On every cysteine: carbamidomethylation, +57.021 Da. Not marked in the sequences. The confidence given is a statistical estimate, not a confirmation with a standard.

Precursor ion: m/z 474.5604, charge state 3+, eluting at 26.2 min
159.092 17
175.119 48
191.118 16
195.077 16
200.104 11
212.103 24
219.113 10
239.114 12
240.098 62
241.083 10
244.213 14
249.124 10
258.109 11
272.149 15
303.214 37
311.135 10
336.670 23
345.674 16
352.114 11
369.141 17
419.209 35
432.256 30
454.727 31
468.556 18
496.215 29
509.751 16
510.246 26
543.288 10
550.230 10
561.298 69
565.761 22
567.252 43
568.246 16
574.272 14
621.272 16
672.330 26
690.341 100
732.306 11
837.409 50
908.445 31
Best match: QQEQAFEEEKR - very strong, 99%
PTMs: none
Elemental formula: C59H92N18O23
Monoisotopic mass: 1420.6583 Da
Intensity explained: 81%
Bond coverage: 7 of 10
Peak labels:
175.12,y1+
191.12,int. AF-CO
200.10,int. QA
219.11,int. AF
239.11,b2-H2O+
240.10,b2-NH3+
258.11,int. QE
272.15,y4-H2O++
303.21,y2+
336.67,y5-H2O++
345.67,y5++
369.14,b3-NH3+
419.21,y6++
432.26,y3+
454.73,y7++
468.56,precursor-H2O+++
496.22,b4-H2O+
509.75,y8-H2O++
510.25,y8-NH3++
543.29,y4-H2O+
561.30,y4+
567.25,b5-H2O+
574.27,y9-H2O++
672.33,y5-H2O+
690.34,y5+
837.41,y6+
908.45,y7+

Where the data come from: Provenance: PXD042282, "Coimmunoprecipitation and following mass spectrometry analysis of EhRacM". The biological material was derived from Entamoeba histolytica HM-1:IMSS. The sample was digested using trypsin. The mass spectrometer used for acquisition was Orbitrap Fusion Lumos.